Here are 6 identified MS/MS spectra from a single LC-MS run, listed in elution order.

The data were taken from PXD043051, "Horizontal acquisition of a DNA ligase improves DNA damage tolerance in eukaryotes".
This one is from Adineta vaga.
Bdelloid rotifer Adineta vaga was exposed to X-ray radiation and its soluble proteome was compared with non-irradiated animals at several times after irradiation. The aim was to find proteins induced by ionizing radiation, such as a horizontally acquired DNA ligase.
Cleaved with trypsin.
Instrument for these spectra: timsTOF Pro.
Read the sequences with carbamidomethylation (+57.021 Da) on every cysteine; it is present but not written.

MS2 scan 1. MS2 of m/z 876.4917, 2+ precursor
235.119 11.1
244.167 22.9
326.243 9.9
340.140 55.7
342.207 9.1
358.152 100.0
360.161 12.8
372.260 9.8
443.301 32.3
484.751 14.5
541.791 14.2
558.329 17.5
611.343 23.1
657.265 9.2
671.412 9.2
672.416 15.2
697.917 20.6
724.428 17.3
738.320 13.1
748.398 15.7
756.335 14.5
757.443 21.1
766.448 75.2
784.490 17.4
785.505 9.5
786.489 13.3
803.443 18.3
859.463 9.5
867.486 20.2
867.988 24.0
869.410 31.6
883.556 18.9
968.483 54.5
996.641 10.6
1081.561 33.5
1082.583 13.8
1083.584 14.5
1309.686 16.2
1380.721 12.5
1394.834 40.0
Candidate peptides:
  GYHPDSVLVIIDAKPK [0.99]
Mods: none | Backbone bonds with an ion: 12 of 15
What each peak is: {"int. HP": 235.119, "y2": 244.167, "int. LVI": 326.243, "b3-H2O": 340.140, "int. IID": 342.207, "b3": 358.152, "y3": 372.260, "y4": 443.301, "b9++": 484.751, "y5": 558.329, "int. PDSVLV": 611.343, "b6": 657.265, "y6": 671.412, "y13++": 697.917, "b7-H2O": 738.320, "b7": 756.335, "y14-H2O++": 757.443, "y14++": 766.448, "y7": 784.490, "b15++": 803.443, "p-H2O++": 867.486, "p-NH3++": 867.988, "b8": 869.410, "y8": 883.556, "b9": 968.483, "y9": 996.641, "b10": 1081.561, "b12": 1309.686, "b13": 1380.721, "y13": 1394.834}

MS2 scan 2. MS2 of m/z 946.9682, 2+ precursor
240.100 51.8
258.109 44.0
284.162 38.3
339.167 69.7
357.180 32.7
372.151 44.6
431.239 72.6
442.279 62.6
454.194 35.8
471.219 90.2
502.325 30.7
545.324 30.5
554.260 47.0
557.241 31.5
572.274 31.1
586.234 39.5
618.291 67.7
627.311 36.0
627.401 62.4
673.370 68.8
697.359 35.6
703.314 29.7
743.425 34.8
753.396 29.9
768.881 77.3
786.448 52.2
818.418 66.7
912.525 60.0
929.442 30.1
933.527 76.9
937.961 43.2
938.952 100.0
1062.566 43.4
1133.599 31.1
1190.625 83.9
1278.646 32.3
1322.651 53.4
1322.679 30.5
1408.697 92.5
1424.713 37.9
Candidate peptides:
  EQVQSMGAEFLELHFK [0.99]
Mods: none | Backbone bonds with an ion: 11 of 15
What each peak is: {"b2-H2O": 240.100, "b2": 258.109, "b3-H2O": 339.167, "b3": 357.180, "y3": 431.239, "b5-H2O": 554.260, "b5": 572.274, "y5": 673.370, "b6": 703.314, "y13++": 768.881, "y6": 786.448, "y14++": 818.418, "y7": 933.527, "p-H2O++": 937.961, "y8": 1062.566, "y9": 1133.599, "y10": 1190.625, "y12": 1408.697}

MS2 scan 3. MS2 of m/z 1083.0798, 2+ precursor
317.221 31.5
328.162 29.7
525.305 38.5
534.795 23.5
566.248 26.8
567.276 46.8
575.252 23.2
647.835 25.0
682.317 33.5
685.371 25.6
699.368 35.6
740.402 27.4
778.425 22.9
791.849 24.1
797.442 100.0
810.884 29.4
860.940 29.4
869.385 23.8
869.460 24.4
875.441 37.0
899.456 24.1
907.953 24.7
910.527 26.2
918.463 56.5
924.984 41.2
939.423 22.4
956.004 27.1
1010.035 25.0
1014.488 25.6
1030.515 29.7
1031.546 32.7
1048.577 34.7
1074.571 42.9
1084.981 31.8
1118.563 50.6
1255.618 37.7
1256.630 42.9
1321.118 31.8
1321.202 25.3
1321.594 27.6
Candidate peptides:
  VGVLAEDLLHSLTENEQVAK [0.90]
Mods: none | Backbone bonds with an ion: 8 of 19
What each peak is: {"y3": 317.221, "b8": 797.442, "b16++": 860.940, "b9": 910.527, "y8": 918.463, "b17++": 924.984, "b19++": 1010.035, "y9": 1031.546, "p-NH3++": 1074.571, "y10": 1118.563, "y11": 1255.618, "y11 isotope": 1256.630}

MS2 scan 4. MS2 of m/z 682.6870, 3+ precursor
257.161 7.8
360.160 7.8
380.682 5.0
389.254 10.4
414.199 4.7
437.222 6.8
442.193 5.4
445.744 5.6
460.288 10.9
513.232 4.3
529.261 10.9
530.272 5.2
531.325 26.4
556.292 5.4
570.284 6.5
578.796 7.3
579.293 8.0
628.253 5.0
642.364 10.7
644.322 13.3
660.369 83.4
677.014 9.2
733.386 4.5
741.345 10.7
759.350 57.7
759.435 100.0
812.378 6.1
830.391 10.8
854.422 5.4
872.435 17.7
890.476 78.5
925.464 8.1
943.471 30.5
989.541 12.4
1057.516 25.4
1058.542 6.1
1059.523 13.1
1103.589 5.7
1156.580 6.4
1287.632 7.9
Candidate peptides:
  DDKTALDLANVMVEAATLR [0.99]
Mods: none | Backbone bonds with an ion: 11 of 18
What each peak is: {"y5-H2O++": 257.161, "int. MVE": 360.160, "y3": 389.254, "int. DLAN": 414.199, "y8-NH3++": 437.222, "b4-H2O": 442.193, "y8++": 445.744, "y4": 460.288, "b5-H2O": 513.232, "b10++": 529.261, "y5": 531.325, "b11-NH3++": 570.284, "b11++": 578.796, "b11++ isotope": 579.293, "y6-H2O": 642.364, "b6": 644.322, "y6": 660.369, "p-NH3+++": 677.014, "b7-H2O": 741.345, "b7": 759.350, "y7": 759.435, "b8-H2O": 854.422, "b8": 872.435, "y8": 890.476, "b9-H2O": 925.464, "b9": 943.471, "y9": 989.541, "b10": 1057.516, "y10": 1103.589, "b11": 1156.580, "b12": 1287.632}

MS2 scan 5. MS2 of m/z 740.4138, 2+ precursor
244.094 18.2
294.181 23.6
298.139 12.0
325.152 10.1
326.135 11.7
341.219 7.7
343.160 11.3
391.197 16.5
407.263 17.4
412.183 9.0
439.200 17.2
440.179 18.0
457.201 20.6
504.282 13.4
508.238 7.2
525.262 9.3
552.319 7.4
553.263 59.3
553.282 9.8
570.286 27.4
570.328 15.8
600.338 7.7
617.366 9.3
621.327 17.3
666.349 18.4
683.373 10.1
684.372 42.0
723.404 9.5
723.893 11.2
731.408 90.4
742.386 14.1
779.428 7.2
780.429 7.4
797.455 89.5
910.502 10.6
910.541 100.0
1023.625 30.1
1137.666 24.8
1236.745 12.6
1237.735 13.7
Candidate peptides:
  QDVNLILNYLFK [0.99]
Mods: none | Backbone bonds with an ion: 9 of 11
What each peak is: {"b2": 244.094, "y2": 294.181, "b3-H2O": 325.152, "b3-NH3": 326.135, "int. NLI": 341.219, "b3": 343.160, "int. LNY": 391.197, "y3": 407.263, "b4-H2O": 439.200, "b4-NH3": 440.179, "b4": 457.201, "int. ILNY": 504.282, "y4-H2O": 552.319, "b5-NH3": 553.263, "b5": 570.286, "y4": 570.328, "b6-NH3": 666.349, "b6": 683.373, "y5": 684.372, "p-H2O++": 731.408, "b7-NH3": 779.428, "y6-NH3": 780.429, "y6": 797.455, "b8": 910.502, "y7": 910.541, "y8": 1023.625, "y9": 1137.666, "y10": 1236.745}

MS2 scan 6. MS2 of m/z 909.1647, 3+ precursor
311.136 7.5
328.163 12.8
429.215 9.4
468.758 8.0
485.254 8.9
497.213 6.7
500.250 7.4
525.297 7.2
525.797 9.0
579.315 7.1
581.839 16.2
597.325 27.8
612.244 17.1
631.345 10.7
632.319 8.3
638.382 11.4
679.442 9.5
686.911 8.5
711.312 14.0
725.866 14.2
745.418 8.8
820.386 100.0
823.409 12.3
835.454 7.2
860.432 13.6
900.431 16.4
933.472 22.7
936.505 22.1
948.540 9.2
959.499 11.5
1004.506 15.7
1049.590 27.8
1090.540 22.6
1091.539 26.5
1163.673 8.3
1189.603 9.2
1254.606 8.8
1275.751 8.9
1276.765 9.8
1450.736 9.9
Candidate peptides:
  TLGPEVPELIILPVYSALPSEMQTK [0.90]
Mods: none | Backbone bonds with an ion: 9 of 24
What each peak is: {"b6-H2O": 579.315, "b6": 597.325, "int. PVYSAL": 631.345, "int. PELIIL": 679.442, "y13++": 725.866, "y7": 820.386, "y8": 933.472, "b9": 936.505, "y9": 1004.506, "b10": 1049.590, "y10": 1091.539, "y11": 1254.606, "b12": 1275.751, "b12 isotope": 1276.765, "y13": 1450.736}
Probable co-eluting peptide: QAQWDVMVDLFFYR, 2+, precursor 909.44. Ions: b3 328.163, y3 485.254, y4 632.319, y6 860.432, y7 959.499, y8 1090.540, y9 1189.603